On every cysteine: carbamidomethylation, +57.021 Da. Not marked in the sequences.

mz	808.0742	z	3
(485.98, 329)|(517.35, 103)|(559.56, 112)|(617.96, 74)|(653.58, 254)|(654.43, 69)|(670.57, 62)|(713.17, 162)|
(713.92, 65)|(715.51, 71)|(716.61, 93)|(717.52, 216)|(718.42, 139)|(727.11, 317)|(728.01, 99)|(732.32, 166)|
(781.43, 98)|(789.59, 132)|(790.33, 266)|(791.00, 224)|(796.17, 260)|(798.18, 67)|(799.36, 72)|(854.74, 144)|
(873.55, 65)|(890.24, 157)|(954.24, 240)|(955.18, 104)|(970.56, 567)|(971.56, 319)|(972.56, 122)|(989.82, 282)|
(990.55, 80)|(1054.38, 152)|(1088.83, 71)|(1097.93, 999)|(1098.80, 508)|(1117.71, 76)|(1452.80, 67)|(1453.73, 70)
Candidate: DISEAQALEALAAFPGVSIINDR, carrying a sodium ion in place of a proton (+21.982 Da) at an undetermined site, 0.90
Annotated peaks: y9^2+ 485.98 | y4 517.35 | y10^2+ 559.56 | b12^2+ 617.96 | b13^2+ 653.58 | b7 715.51 | y6 717.52 | b14^2+ 727.11 | y15^2+ 798.18 | y7-NH3 799.36 | y16^2+ 854.74 | y8 873.55 | y17^2+ 890.24 | y18^2+ 954.24 | y9 970.56 | y9 13C 971.56 | y19^2+ 989.82 | y20^2+ 1054.38 | y21-H2O^2+ 1088.83 | y21^2+ 1097.93 | y10 1117.71 | b14 1452.80 | b14 13C 1453.73

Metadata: Derived from Chlamydomonas reinhardtii. Sample conditions: run type: fraction series; strain: UTEX 2337 (cell wall-less); material: whole cells; extract: nuclear extract (CelLytic PN kit); method: size exclusion fractionation (BioSep-SEC-s4000), Orbitrap Fusion; fraction: 34. Digestion was done with trypsin. Expect fragment mass errors of up to 0.5 m/z.